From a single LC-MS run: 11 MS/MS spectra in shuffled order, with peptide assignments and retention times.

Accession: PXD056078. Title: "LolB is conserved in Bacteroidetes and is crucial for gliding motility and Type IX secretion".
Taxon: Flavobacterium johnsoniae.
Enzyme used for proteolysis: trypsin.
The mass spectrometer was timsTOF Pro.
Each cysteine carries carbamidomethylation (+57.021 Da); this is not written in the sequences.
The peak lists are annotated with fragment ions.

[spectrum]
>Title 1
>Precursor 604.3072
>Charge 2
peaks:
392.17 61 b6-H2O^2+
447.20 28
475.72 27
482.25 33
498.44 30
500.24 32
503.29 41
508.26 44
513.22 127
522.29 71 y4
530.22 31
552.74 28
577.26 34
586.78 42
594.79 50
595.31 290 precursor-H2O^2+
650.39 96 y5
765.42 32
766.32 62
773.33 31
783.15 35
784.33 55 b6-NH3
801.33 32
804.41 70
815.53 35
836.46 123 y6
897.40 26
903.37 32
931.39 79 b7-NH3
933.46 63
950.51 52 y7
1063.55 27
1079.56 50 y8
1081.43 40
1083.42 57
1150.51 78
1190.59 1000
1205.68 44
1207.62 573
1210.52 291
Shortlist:
  QENWKDFIK 99%
Elution time: 31.6 minutes

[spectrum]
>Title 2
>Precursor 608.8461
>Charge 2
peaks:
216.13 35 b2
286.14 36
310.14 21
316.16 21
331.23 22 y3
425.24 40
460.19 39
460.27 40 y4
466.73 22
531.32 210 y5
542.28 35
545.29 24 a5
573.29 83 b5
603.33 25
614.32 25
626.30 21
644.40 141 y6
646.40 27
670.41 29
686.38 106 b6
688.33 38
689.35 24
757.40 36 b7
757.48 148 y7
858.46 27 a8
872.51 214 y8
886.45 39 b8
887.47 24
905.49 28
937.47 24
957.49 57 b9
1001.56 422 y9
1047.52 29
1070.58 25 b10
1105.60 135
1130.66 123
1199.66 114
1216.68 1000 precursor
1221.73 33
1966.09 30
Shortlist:
  SKEDLLAEALK 99%
Elution time: 33.1 minutes

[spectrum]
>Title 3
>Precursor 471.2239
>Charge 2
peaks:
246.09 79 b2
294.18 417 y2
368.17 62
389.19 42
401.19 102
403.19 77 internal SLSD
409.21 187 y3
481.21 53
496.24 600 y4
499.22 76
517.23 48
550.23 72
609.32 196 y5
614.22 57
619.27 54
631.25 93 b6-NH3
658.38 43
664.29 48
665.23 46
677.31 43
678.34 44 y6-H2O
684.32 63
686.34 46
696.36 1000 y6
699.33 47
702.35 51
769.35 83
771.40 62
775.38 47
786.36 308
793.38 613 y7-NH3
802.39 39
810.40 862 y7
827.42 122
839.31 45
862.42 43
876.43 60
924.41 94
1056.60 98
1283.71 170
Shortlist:
  MNSLSDFK 99%
Elution time: 25.0 minutes

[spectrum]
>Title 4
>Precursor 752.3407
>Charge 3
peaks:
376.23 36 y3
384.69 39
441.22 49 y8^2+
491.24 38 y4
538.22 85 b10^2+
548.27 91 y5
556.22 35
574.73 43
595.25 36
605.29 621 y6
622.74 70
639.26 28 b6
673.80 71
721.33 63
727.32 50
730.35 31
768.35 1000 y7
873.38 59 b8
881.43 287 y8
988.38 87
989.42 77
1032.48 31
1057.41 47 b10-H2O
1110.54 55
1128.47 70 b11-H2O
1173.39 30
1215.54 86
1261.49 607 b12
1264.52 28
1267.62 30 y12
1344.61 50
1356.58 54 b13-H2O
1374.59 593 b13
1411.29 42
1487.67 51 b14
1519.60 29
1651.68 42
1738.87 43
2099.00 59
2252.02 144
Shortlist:
  LDHSEGSFDSADLIYGGDTQK 99%
Elution time: 33.8 minutes

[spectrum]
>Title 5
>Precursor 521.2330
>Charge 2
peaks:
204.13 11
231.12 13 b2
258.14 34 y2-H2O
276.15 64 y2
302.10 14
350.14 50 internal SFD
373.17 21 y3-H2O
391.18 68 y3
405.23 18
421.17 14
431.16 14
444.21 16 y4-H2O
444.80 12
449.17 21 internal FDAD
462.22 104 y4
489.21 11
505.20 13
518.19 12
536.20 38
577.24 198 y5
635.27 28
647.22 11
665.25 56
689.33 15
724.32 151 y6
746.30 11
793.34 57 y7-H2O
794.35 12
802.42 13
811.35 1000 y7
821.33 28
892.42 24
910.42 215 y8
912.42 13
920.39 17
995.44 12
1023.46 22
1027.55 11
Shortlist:
  MVSFDADEK 99%
Elution time: 23.7 minutes

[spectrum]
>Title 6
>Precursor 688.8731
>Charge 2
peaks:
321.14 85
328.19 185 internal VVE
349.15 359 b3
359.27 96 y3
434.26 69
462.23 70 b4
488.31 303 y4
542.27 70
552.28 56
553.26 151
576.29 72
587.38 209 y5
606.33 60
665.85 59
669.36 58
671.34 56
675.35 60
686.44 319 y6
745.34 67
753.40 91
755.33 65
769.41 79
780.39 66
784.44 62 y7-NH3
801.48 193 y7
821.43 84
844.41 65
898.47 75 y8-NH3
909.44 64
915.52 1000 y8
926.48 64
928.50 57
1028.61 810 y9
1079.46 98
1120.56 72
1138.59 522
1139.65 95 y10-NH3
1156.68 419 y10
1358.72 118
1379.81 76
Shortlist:
  GYQLNDVVEVLK 99%
Elution time: 44.3 minutes

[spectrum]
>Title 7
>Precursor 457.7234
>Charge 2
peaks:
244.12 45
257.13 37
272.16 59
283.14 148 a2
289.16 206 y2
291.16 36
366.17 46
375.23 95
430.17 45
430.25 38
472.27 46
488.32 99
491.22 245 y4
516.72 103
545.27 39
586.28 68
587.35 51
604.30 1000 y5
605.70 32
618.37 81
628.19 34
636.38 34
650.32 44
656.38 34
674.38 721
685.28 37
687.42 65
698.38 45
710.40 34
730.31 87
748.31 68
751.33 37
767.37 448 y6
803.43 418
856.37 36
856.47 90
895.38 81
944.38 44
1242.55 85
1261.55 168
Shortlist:
  FYLSDNR 98%
Elution time: 23.1 minutes

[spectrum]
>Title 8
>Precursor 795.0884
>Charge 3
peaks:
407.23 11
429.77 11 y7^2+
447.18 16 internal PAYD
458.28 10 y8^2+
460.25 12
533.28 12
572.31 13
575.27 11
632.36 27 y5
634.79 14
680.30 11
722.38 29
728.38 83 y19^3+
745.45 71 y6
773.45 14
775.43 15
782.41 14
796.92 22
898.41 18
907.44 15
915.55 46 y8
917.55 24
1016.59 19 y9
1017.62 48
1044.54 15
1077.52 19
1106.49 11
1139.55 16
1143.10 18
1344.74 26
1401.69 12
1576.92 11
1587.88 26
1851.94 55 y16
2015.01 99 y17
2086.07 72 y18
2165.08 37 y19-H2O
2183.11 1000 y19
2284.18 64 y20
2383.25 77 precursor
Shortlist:
  VTPAYDSQKDVYTGLLEDLKK 99%
Elution time: 40.1 minutes

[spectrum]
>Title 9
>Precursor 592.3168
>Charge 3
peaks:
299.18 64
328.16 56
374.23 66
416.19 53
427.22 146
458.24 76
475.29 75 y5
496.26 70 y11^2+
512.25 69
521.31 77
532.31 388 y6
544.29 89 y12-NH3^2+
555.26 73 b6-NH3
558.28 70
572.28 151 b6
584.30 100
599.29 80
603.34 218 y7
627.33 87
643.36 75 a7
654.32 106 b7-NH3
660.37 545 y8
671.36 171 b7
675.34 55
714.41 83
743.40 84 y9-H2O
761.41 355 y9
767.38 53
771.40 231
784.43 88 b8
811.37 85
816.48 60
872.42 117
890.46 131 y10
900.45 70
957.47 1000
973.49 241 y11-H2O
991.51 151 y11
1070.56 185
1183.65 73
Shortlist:
  AAALNMVITETGAGSAVAK 99%
Probable co-eluting peptide: IIGESYFNLK (2+), giving 521.31 (y4) | 771.40 (y6) | 900.45 (y7) | 957.47 (y8) | 1070.56 (y9)
Elution time: 39.4 minutes

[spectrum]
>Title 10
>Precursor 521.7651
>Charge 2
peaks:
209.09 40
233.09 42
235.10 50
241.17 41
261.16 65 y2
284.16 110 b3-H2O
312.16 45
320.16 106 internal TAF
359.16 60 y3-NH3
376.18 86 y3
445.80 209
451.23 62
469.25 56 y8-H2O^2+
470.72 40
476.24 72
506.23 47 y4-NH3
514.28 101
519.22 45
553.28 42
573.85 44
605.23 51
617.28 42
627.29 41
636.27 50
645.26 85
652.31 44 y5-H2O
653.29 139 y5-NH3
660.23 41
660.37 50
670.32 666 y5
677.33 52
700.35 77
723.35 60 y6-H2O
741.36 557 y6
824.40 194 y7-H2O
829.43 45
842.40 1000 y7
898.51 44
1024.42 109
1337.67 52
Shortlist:
  SLTAFFDNK 99%
Elution time: 38.1 minutes

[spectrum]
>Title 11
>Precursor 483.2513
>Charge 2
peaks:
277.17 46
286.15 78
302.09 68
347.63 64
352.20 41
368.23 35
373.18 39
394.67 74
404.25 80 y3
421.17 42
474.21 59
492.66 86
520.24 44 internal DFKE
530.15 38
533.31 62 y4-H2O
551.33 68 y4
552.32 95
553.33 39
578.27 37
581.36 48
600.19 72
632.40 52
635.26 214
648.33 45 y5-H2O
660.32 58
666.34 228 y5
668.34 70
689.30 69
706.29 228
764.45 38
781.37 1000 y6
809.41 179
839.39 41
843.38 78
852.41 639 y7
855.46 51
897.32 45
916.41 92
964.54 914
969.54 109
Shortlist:
  LADDFKEK 99%
Elution time: 13.9 minutes